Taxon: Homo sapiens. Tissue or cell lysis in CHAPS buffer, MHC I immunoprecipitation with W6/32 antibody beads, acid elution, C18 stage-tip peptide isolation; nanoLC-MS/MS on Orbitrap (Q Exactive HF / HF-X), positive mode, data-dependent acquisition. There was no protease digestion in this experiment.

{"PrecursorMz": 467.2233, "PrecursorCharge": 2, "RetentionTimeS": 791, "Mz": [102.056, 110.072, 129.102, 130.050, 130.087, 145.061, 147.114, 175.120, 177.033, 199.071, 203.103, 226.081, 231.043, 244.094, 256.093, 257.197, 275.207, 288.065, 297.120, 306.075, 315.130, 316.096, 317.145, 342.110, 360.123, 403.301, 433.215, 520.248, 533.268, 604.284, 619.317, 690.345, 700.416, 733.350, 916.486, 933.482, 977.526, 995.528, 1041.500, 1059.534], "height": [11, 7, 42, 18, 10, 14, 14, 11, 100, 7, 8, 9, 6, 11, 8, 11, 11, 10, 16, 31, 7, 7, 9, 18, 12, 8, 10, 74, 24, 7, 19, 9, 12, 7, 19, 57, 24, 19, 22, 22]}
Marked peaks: 102.056: a1 | 175.120: y1 | 226.081: b2-H2O | 244.094: b2 | 297.120: b3-H2O | 315.130: b3 | 433.215: y4 | 520.248: y5 | 619.317: y6 | 690.345: y7
Best hit: ENAVSSGNR
Est. probability: 0.99
Theoretical neutral mass: 932.4312 Da
Precursor mass error: +0.9 ppm
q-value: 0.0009
Neutral mass: 932.432 Da
Order not fixed by the main ion series: E1-N2, S6-N8